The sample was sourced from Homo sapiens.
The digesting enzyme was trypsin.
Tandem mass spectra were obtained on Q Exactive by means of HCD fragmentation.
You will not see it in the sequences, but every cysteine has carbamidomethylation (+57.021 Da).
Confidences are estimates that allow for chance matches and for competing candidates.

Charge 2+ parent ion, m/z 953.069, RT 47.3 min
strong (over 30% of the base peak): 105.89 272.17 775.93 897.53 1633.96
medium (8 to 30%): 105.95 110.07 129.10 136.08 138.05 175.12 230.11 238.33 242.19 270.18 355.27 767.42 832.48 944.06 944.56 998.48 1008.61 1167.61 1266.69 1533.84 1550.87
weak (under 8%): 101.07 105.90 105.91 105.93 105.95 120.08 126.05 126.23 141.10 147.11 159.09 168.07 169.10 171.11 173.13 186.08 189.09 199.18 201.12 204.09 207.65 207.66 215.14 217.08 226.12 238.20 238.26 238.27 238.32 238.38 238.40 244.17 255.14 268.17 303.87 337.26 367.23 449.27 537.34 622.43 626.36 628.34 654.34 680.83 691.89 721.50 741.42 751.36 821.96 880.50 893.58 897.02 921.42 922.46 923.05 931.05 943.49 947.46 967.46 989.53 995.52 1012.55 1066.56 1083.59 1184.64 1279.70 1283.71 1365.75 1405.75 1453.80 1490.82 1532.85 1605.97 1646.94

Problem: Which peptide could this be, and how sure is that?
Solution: {"LKLPAVVTADLRLNEPR": "99%"}

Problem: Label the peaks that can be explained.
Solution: 272.17 = y2 | 1633.96 = b15 | 897.53 = y7 | 775.93 = y14^2+ | 944.56 = p-NH3^2+ | 1008.61 = b10 | 832.48 = y15^2+ | 1533.84 = y14-NH3 | 944.06 = p-H2O^2+ | 355.27 = b3 | 1550.87 = y14 | 175.12 = y1 | 242.19 = b2 | 270.18 = internal-AVV | 1167.61 = y10-NH3 | 767.42 = y6-NH3 | 1266.69 = y11-NH3 | 1605.97 = a15 | 721.50 = b7 | 268.17 = internal-PAV | 1184.64 = y10 | 1283.71 = y11 | 337.26 = b3-H2O | 880.50 = y7-NH3 | 255.14 = y2-NH3 | 367.23 = internal-PAVV | 201.12 = internal-VT | 169.10 = internal-PA | 628.34 = y5 | 995.52 = y8-NH3 | 622.43 = b6 | 1012.55 = y8 | 1066.56 = y9-NH3 | 171.11 = internal-AV | 1532.85 = y14-H2O | 173.13 = internal-VT-CO | 1453.80 = y13 | 1083.59 = y9 | 1365.75 = y12-NH3 | 893.58 = b9 | 691.89 = y12^2+ | 141.10 = internal-PA-CO

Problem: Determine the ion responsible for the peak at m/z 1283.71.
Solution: The ion observed at m/z 1283.71 is y11. It represents the last 11 residues (VTADLRLNEPR), charge 1+.

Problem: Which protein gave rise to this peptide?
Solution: Electron transfer flavoprotein subunit beta (ETFB, P38117), residues 175 to 191.

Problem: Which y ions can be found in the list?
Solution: y1, y2, y5, y7, y8, y9, y10, y11, y12, y13, y14 and y15.